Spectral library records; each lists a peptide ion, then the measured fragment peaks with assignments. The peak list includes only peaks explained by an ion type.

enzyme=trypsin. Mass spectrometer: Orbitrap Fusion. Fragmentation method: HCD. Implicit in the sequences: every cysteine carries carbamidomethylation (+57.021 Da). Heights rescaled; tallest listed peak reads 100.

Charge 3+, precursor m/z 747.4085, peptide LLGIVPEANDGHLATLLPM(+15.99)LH
143.118: 20 (internal LG-CO) / 156.077: 50 (y1+) / 171.113: 17 (internal LG) / 199.180: 85 (a2+) / 215.139: 12 (internal TL)
227.175: 57 (b2+) / 245.095: 16 (internal PM(+15.99)) / 269.160: 23 (y2+) / 270.180: 29 (internal GIV) / 284.197: 99 (b3+)
358.179: 18 (internal LPM(+15.99)) / 369.286: 53 (a4+) / 383.264: 37 (internal LGIV) / 397.282: 24 (b4+) / 449.250: 30 (y4-CH4SO+)
513.248: 88 (y4+) / 626.332: 15 (y5+) / 840.465: 14 (y7+) / 840.938: 34 (y16-CH4SO++) / 864.426: 12 (y16-NH3++)
872.935: 70 (y16++) / 873.439: 100 (y16++ M+1) / 890.471: 14 (y17-CH4SO++) / 911.498: 15 (y8+) / 922.474: 22 (y17++)
922.977: 30 (y17++ M+1)
Confidence: 90%
Also possible: LLGIVPEANDGHLATLLP(+15.99)MLH (10%)

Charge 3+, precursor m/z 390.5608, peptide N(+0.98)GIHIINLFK
120.081: 100 (imm. F) / 129.102: 75 (y1-H2O+) / 130.086: 58 (y1-NH3+) / 145.060: 15 (a2+) / 147.113: 84 (y1+)
294.181: 74 (y2+) / 308.172: 50 (internal GIH) / 341.218: 25 (internal IIN) / 364.234: 11 (internal IHI) / 395.203: 27 (a4+)
405.188: 36 (b4-H2O+) / 407.266: 15 (y3+) / 421.256: 24 (internal GIHI) / 423.199: 68 (b4+) / 434.258: 12 (y7-NH3++)
442.771: 54 (y7++) / 478.277: 14 (internal HIIN) / 504.281: 18 (y4-NH3+) / 508.288: 12 (a5+) / 518.270: 14 (b5-H2O+)
521.307: 23 (y4+) / 536.282: 32 (b5+) / 634.394: 29 (y5+) / 649.368: 12 (b6+) / 747.476: 27 (y6+)
Confidence: 98%